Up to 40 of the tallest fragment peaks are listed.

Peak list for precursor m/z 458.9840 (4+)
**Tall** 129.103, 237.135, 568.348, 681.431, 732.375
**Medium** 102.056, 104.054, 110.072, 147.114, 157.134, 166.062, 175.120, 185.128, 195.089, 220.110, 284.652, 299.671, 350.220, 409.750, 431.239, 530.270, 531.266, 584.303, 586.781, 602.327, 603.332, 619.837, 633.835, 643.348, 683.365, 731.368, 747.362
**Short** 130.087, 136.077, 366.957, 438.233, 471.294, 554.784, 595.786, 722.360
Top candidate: TRTGNLEGEKPM(+15.99)WAAR
Confidence: 90%
Modifications: oxidation on M12; Molecular formula: C77H125N25O25S; Explained intensity: 18%
Assigned peaks: 175.120 is y1; 747.362 is y6; 438.233 is y7^2; 531.266 is y9^2; 595.786 is y10^2; 530.270 is b5; 683.365 is y6-CH4SO; 586.781 is y10-H2O^2; 102.056 is imm(E); 104.054 is imm(M)

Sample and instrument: Organism of origin: Desulfofundulus sp. TPOSR. Recorded for this sample: strain: TPOSR (DSM 110707); genome: GCF_011393055.1; material: cells; treatment: lactate (20 mM) as electron donor; time: mid-exponential phase. Enzyme: trypsin. Peptides were fragmented with HCD and the spectra were recorded on Orbitrap Exploris 480.